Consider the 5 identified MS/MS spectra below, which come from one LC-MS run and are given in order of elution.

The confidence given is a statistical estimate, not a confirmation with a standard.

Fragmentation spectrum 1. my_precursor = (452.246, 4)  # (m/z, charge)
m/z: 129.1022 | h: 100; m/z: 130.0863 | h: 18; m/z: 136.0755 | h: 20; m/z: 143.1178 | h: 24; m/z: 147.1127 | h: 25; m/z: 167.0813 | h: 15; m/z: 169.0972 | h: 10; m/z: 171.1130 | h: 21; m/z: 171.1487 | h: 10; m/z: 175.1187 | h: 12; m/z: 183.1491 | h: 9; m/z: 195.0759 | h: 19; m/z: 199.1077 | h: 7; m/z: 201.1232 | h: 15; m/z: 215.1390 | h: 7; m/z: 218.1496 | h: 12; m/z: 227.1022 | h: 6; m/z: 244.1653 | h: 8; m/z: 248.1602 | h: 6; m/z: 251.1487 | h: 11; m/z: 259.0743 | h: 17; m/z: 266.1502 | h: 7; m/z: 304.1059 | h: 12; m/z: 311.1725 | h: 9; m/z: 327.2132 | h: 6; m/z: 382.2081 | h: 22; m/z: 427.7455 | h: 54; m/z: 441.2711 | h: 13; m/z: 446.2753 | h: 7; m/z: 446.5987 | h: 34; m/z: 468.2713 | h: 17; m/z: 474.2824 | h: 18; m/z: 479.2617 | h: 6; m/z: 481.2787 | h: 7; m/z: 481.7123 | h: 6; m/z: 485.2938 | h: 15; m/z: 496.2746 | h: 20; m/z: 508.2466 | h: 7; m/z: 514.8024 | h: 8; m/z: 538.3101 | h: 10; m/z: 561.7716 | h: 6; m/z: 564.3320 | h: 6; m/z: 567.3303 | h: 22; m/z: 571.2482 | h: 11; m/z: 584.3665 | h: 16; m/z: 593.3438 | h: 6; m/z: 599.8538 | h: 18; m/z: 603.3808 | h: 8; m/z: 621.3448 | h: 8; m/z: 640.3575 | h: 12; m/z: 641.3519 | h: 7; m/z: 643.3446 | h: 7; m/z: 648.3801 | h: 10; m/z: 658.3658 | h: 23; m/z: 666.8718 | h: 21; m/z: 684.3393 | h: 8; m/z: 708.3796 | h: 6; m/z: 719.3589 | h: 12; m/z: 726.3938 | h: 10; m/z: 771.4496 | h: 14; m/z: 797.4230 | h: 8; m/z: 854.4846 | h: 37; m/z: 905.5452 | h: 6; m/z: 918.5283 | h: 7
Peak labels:
* 147.1127 = y1
* 854.4846 = y8
* 427.7455 = y8(2+)
* 496.2746 = y9(2+)
* 666.8718 = y12(2+)
* 129.1022 = y1-18
* 130.0863 = y1-17
* 259.0743 = b2-17
* 311.1725 = b3-64
* 571.2482 = b5-18
* 684.3393 = b6-18
* 797.4230 = b7-18
* 441.2711 = internal VDIL
* 479.2617 = internal DILH
* 621.3448 = internal PGRPNV
Plausible peptides:
* QM(ox)VVDILHPGRPNVSK (90%)
Mods: oxidation on M2
Calculated monoisotopic mass: 1804.9618 Da
Observed mass: 1804.955 Da
Residues the ladder does not order: Q1-V4, D5-L7, P9-S15

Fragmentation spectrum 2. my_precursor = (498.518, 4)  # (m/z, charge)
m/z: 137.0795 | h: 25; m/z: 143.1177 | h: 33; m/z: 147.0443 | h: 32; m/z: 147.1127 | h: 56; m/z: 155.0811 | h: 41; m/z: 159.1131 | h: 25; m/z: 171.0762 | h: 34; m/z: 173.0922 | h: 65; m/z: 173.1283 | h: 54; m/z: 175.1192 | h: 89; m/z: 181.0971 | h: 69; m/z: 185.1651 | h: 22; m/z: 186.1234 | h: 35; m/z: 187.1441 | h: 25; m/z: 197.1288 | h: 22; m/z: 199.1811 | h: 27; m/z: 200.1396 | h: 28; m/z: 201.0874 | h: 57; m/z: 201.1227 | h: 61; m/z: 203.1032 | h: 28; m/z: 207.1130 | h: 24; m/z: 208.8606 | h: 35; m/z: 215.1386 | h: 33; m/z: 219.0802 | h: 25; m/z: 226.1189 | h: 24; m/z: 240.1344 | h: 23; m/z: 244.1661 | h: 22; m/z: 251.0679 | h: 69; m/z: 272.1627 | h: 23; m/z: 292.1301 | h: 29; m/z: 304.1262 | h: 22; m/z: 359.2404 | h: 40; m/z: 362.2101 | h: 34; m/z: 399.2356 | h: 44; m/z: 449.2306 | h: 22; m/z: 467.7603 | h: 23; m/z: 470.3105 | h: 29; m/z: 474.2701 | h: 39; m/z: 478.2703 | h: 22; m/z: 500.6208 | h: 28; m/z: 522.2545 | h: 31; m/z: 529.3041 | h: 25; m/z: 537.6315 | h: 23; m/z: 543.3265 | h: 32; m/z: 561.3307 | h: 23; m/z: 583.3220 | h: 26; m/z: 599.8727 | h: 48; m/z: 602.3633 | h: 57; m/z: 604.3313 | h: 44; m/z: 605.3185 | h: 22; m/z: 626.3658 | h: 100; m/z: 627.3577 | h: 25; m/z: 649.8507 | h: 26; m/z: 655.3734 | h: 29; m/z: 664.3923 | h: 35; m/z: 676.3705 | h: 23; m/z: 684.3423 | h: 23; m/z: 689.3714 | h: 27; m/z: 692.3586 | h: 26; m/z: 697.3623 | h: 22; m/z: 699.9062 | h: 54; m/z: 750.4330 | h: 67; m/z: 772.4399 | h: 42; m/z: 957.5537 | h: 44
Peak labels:
* 175.1192 = y1
* 359.2404 = y3
* 474.2701 = y4
* 602.3633 = y5
* 957.5537 = y8
* 543.3265 = y9(2+)
* 599.8727 = y10(2+)
* 664.3923 = y11(2+)
* 699.9062 = y12(2+)
* 750.4330 = y13(2+)
* 500.6208 = y13(3+)
* 292.1301 = b2
* 655.3734 = y11-18(2+)
Plausible peptides:
* YQAETAELKNQIKDLAR (99%)
Mods: none
Calculated monoisotopic mass: 1990.0484 Da
Observed mass: 1990.043 Da
Residues the ladder does not order: Y1-Q2, A3-E4, N10-I12, L15-A16

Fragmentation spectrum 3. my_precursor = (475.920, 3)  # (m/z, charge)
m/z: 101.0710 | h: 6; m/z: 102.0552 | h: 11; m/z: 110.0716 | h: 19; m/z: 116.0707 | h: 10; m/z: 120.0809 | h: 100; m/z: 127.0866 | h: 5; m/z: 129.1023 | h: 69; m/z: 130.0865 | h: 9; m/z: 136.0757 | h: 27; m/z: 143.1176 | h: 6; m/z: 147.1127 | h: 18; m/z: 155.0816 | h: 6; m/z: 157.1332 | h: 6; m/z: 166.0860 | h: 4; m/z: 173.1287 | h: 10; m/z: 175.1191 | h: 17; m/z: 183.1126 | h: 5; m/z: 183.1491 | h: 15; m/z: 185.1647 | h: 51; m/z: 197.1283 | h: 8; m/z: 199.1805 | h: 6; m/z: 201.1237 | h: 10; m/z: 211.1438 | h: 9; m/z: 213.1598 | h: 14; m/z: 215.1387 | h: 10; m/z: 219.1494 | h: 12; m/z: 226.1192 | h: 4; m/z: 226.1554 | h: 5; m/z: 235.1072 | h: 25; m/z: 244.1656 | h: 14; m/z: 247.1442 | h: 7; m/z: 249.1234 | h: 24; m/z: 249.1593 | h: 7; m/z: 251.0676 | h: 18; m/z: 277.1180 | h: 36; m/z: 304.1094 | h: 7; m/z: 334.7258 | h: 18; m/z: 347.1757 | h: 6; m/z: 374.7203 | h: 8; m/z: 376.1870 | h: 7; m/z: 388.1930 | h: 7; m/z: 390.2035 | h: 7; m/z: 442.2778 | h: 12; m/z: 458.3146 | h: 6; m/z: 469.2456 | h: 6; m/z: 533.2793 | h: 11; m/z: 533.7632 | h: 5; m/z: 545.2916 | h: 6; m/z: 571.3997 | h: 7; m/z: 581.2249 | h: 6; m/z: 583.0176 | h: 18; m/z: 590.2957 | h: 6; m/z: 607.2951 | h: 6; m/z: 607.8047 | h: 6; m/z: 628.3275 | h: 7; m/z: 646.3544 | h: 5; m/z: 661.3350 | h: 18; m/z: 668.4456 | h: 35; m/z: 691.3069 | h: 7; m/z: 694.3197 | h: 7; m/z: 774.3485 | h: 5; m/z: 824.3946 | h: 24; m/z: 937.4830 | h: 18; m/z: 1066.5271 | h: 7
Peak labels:
* 147.1127 = y1
* 244.1656 = y2
* 347.1757 = y3
* 590.2957 = y5
* 661.3350 = y6
* 824.3946 = y7
* 937.4830 = y8
* 469.2456 = y8(2+)
* 1066.5271 = y9
* 533.7632 = y9(2+)
* 607.2951 = y10(2+)
* 213.1598 = b2
* 129.1023 = y1-18
* 130.0865 = y1-17
* 226.1554 = y2-18
* 185.1647 = a2
* 376.1870 = internal VFE
* 390.2035 = internal FEL
* 102.0552 = Imm-E
* 120.0809 = Imm-F
* 136.0757 = Imm-Y
Plausible peptides:
* IVFELYADKCPK (90%)
Observed mass: 1424.738 Da

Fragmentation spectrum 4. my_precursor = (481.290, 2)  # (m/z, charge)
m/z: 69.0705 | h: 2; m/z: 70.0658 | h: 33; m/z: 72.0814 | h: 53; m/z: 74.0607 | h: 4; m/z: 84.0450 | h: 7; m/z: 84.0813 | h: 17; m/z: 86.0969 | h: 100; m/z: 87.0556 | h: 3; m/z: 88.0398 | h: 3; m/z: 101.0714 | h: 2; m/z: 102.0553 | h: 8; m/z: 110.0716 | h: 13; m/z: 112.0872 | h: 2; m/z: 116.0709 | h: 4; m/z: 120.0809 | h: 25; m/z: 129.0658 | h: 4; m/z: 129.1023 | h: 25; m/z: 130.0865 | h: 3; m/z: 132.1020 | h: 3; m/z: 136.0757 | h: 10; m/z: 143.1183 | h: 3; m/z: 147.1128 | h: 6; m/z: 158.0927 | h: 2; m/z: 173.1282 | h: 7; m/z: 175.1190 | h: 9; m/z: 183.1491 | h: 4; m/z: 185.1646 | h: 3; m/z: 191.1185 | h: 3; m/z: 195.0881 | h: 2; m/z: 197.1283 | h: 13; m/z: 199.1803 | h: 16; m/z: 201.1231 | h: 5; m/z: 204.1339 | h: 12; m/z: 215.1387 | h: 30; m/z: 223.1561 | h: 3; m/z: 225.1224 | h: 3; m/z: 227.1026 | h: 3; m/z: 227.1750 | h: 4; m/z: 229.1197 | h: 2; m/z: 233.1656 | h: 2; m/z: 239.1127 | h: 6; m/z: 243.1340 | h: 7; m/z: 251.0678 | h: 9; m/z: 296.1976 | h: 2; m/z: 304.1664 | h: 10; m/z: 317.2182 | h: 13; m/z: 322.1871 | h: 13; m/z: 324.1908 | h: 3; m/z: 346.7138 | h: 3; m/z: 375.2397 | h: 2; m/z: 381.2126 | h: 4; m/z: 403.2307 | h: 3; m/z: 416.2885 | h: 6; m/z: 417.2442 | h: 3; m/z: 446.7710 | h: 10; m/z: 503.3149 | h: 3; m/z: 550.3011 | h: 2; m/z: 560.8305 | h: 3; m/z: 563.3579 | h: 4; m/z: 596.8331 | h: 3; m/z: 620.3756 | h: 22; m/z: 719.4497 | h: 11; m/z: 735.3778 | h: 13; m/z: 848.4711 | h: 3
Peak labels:
* 147.1128 = y1
* 204.1339 = y2
* 317.2182 = y3
* 416.2885 = y4
* 563.3579 = y5
* 620.3756 = y6
* 719.4497 = y7
* 243.1340 = b2
* 129.1023 = y1-18
* 130.0865 = y1-17
* 225.1224 = b2-18
* 324.1908 = b3-18
* 381.2126 = b4-18
* 102.0553 = a1
* 215.1387 = a2
* 304.1664 = internal VGF
* 403.2307 = internal VGFV
* 72.0814 = Imm-V
* 84.0450 = Imm-E-18
* 84.0813 = Imm-K-17
* 86.0969 = Imm-L/I
* 120.0809 = Imm-F
Plausible peptides:
* EIVGFVIGK (99%)
Mods: none
Calculated monoisotopic mass: 960.5644 Da
Observed mass: 960.565 Da
Residues the ladder does not order: E1-I2

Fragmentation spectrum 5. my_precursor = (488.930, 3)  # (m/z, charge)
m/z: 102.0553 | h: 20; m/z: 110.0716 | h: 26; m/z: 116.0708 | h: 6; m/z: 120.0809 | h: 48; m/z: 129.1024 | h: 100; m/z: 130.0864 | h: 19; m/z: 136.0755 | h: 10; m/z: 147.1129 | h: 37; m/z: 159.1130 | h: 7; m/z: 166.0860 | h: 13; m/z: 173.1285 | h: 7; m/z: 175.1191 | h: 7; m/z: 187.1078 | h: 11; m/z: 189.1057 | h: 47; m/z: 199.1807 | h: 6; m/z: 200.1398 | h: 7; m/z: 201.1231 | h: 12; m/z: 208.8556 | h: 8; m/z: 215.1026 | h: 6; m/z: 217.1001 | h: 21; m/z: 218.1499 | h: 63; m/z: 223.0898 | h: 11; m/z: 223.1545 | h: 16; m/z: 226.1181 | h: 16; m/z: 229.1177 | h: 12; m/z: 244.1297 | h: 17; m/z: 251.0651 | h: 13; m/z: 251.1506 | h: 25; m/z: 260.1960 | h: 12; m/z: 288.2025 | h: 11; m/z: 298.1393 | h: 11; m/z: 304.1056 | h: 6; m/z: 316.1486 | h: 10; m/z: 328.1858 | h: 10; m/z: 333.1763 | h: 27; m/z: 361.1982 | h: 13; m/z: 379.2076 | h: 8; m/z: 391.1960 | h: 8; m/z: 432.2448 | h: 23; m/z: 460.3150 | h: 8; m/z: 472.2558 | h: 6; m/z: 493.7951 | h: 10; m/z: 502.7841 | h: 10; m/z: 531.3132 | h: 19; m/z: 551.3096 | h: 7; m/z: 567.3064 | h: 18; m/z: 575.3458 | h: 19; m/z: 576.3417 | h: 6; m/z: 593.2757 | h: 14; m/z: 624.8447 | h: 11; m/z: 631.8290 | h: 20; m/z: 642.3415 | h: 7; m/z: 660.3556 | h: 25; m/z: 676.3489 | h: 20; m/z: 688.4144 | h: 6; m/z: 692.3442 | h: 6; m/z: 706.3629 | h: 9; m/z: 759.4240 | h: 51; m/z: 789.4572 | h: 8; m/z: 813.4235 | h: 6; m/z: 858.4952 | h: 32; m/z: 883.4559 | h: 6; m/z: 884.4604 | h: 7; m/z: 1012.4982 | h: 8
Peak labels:
* 147.1129 = y1
* 218.1499 = y2
* 333.1763 = y3
* 432.2448 = y4
* 531.3132 = y5
* 660.3556 = y6
* 759.4240 = y7
* 858.4952 = y8
* 493.7951 = y9(2+)
* 551.3096 = y10(2+)
* 624.8447 = y11(2+)
* 676.3489 = y12(2+)
* 217.1001 = b2
* 706.3629 = b6
* 129.1024 = y1-18
* 130.0864 = y1-17
* 200.1398 = y2-18
* 201.1231 = y2-17
* 316.1486 = y3-17
* 642.3415 = y6-18
* 189.1057 = a2
* 187.1078 = internal VD-28
* 215.1026 = internal VD
* 229.1177 = internal VE
* 244.1297 = internal DK
* 328.1858 = internal VVE
* 391.1960 = internal FDK
* 102.0553 = Imm-E
* 120.0809 = Imm-F
Plausible peptides:
* ICFDKVVEVVDAK (90%)
Observed mass: 1463.768 Da

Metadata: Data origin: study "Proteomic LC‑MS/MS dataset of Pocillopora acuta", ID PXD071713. The sample material stems from Pocillopora acuta. The study asks which coral proteins change at the onset of metamorphosis, from swimming planula to the metamorphosis-committed settler (stage 4). Pools of larvae from distinct brooding Pocillopora acuta parent colonies were sampled at both stages to consider maternal carry-over effects. Sample details: material: whole larvae (pool of 10); time: planula larva. The proteins were cleaved with trypsin. Spectra were acquired by HCD fragmentation; the instrument was Q Exactive HF.